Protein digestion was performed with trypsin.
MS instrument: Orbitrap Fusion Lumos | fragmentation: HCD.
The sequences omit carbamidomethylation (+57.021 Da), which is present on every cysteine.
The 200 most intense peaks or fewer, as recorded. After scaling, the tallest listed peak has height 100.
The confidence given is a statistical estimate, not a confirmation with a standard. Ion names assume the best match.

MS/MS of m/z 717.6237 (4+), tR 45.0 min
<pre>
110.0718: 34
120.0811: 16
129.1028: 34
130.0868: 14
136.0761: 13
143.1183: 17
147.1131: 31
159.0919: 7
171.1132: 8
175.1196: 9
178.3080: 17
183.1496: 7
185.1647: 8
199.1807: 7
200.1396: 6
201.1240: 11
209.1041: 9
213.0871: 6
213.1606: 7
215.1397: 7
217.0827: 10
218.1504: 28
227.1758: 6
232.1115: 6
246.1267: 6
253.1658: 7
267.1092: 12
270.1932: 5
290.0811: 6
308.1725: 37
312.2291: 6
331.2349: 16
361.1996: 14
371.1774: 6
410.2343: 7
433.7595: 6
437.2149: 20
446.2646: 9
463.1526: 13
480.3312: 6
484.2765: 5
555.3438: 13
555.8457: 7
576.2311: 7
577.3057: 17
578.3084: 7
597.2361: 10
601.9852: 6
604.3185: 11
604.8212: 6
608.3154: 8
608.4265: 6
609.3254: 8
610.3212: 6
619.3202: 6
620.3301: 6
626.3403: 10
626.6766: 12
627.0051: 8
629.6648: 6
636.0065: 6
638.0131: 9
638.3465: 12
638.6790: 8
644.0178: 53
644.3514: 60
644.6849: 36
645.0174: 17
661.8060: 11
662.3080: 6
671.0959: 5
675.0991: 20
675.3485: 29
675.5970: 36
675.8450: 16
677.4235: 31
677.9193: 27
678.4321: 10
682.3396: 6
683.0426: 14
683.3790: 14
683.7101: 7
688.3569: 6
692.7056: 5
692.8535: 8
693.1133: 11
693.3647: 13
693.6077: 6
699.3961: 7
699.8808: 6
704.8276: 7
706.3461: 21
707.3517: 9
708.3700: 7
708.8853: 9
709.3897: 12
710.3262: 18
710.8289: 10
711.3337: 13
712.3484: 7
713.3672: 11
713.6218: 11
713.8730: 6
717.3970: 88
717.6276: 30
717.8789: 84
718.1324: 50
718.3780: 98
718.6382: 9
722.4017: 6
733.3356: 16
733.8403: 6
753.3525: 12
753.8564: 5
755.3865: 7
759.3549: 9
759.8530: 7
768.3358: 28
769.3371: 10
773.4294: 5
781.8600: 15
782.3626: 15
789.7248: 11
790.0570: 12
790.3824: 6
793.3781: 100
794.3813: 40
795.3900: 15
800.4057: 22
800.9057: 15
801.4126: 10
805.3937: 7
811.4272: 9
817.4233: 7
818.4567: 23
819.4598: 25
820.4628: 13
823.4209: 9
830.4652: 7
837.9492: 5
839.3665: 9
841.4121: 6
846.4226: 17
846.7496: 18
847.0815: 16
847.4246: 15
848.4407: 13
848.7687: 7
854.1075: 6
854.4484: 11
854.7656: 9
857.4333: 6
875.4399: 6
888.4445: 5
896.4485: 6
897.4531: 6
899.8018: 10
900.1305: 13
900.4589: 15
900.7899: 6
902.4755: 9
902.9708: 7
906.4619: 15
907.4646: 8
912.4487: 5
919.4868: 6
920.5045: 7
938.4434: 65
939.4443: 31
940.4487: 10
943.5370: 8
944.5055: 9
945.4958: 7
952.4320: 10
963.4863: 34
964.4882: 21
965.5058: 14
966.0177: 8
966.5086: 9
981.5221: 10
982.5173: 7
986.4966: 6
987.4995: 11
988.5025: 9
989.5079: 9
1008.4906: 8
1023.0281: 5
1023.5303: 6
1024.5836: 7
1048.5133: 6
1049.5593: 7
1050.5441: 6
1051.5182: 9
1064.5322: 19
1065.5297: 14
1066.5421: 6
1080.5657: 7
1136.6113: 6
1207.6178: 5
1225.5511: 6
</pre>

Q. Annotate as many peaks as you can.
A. y(7) (793.3781) | precursor^4+ 3rd isotope (718.3780) | precursor^4+ isotope (717.8789) | b(8) (938.4434) | y(17)^3+ isotope (644.3514) | y(17)^3+ (644.0178) | precursor^4+ 2nd isotope (718.1324) | y(7) isotope (794.3813) | b(3) (308.1725) | y(23)^4+ 2nd isotope (675.5970) | y(17)^3+ 2nd isotope (644.6849) | y(9) (963.4863) | y(1)-18 (129.1028) | immonium H (110.0718) | y(1) (147.1131) | b(8) isotope (939.4443) | precursor^4+ (717.6276) | y(23)^4+ isotope (675.3485) | y(2) (218.1504) | y(6) (706.3461) | y(9) isotope (964.4882) | y(23)^4+ (675.0991) | b(4) (437.2149) | y(10) (1064.5322) | b(22)^3+ isotope (846.7496) | b(6) (710.3262) | a(2) (143.1183) | y(5) (577.3057) | b(22)^3+ (846.4226) | y(17)^3+ 3rd isotope (645.0174) | y(3) (331.2349) | y(23)^4+ 3rd isotope (675.8450) | b(22)^3+ 2nd isotope (847.0815) | y(23)^3+ 2nd isotope (900.4589) | y(8) (906.4619) | y(7) 2nd isotope (795.3900) | y(10) isotope (1065.5297) | y(1)-17 (130.0868) | internal-SEMD (463.1526) | y(23)^3+ isotope (900.1305) | b(6) isotope (711.3337) | internal-HE (267.1092) | b(12)^2+ (709.3897) | y(12)^2+ (661.8060) | y(22)^3+ isotope (854.4484) | precursor-17^4+ (713.3672) | b(10)^2+ (604.3185) | precursor-17^4+ isotope (713.6218) | y(2)-17 (201.1240) | y(23)^3+ (899.8018) | b(8) 2nd isotope (940.4487) | internal-SE (217.0827) | b(17)^2+ (981.5221) | b(15)^2+ (902.4755) | y(4) (446.2646) | y(6) isotope (707.3517) | b(7) (823.4209) | b(9) (1051.5182) | internal-AH (209.1041) | b(2) (171.1132) | y(24)^4+ (692.8535) | y(8) isotope (907.4646) | internal-IL-28 (199.1807) | b(15)^2+ isotope (902.9708) | y(5) isotope (578.3084) | y(2)-18 (200.1396) | y(23)^3+ 3rd isotope (900.7899) | a(6) (682.3396) | a(9) (1023.5303) | y(12)^2+ isotope (662.3080) | y(22)^3+ (854.1075) | internal-EC (290.0811) | b(10)^2+ isotope (604.8212) | internal-IL (227.1758) | y(10) 2nd isotope (1066.5421) | b(15)^3+ (601.9852) | internal-IRPL (480.3312) | precursor-17^4+ 2nd isotope (713.8730) | internal-IR (270.1932) | b(13)^2+ (773.4294) | y(8)-18 (888.4445) | b(14)^2+ (837.9492) | y(18)^2+ (1023.0281) | b(10) (1207.6178)

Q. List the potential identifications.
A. VAHECILDIRPLKEETGISEMDIAK
Confidence in the match: 0.99